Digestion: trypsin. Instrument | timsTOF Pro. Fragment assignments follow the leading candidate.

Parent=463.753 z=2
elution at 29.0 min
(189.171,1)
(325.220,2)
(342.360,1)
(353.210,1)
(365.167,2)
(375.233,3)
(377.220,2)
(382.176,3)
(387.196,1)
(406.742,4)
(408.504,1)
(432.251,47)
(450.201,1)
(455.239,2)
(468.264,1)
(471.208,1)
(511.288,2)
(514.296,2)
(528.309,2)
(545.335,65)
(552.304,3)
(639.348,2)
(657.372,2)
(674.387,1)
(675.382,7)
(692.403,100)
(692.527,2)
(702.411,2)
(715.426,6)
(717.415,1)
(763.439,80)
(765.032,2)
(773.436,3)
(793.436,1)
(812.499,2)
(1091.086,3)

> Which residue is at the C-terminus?
Lysine [K].

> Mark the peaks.
432.25: y4, 545.34: y5, 692.40: y6, 763.44: y7, 382.18: b3, 528.31: y5-NH3, 674.39: y6-H2O, 675.38: y6-NH3, 455.24: parent-NH3++

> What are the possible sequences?
- YAFIIDGK: 0.98